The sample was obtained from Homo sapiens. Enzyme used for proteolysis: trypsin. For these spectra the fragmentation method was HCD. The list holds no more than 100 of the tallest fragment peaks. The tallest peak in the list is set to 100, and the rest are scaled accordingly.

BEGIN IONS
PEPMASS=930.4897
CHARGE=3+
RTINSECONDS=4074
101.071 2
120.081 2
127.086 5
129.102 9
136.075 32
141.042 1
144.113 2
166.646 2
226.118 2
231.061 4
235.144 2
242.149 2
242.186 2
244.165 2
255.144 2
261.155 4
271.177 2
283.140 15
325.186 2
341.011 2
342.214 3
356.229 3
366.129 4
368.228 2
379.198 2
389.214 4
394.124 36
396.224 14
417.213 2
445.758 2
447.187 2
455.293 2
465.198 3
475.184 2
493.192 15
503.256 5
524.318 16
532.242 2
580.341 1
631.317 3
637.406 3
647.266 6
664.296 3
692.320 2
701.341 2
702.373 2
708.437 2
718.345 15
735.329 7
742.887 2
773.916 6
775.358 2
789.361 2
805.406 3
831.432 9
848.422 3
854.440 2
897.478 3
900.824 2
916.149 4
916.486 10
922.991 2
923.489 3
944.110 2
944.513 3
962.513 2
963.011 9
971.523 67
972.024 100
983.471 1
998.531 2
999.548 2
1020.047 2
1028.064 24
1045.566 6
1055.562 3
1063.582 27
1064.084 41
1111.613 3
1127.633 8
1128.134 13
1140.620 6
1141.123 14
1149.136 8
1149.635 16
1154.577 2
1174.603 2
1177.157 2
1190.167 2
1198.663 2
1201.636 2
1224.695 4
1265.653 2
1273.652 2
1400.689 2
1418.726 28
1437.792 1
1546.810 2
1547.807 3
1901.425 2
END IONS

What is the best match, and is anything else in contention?
DDYVK(carb)ALPGQLKPFETLLSQNQGGK
Assignment confidence: 0.99

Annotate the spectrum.
| m/z | ion |
|---|---|
| 101.071 | Q immonium |
| 120.081 | F immonium |
| 129.102 | y1-H2O |
| 136.075 | Y immonium |
| 231.061 | b2 |
| 242.149 | internal QL |
| 242.186 | internal LK |
| 261.155 | y3 |
| 271.177 | internal VK(carb) |
| 283.140 | internal PGQ |
| 342.214 | internal VK(carb)A |
| 356.229 | internal K(carb)AL |
| 366.129 | a3 |
| 389.214 | y4 |
| 394.124 | b3 |
| 396.224 | internal LPGQ |
| 455.293 | internal VK(carb)AL |
| 465.198 | a4 |
| 475.184 | b4-H2O |
| 493.192 | b4 |
| 503.256 | y5 |
| 524.318 | internal PGQLK |
| 631.317 | y6 |
| 647.266 | b5-NH3 |
| 664.296 | b5 |
| 718.345 | y7 |
| 735.329 | b6 |
| 773.916 | y14(2+) |
| 831.432 | y8 |
| 848.422 | b7 |
| 922.991 | y17(2+) |
| 923.489 | y17(2+)+i |
| 944.513 | y9 |
| 962.513 | y18-H2O(2+) |
| 963.011 | y18-NH3(2+) |
| 971.523 | y18(2+) |
| 972.024 | y18(2+)+i |
| 1028.064 | y19(2+) |
| 1045.566 | y10 |
| 1063.582 | y20(2+) |
| 1064.084 | y20(2+)+i |
| 1140.620 | y21-NH3(2+) |
| 1141.123 | y21-NH3(2+)+i |
| 1149.136 | y21(2+) |
| 1149.635 | y21(2+)+i |
| 1174.603 | y11 |
| 1190.167 | y22-NH3(2+) |
| 1198.663 | y22(2+) |
| 1418.726 | y13 |
| 1546.810 | y14 |
| 1547.807 | y14+i |

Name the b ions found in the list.
b2, b3, b4, b5, b6 and b7.

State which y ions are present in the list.
y3, y4, y5, y6, y7, y8, y9, y10, y11, y13, y14, y17, y18, y19, y20, y21 and y22.

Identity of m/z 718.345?
m/z 718.345 is assigned as y7, that is, the last 7 residues (SQNQGGK), charge 1+.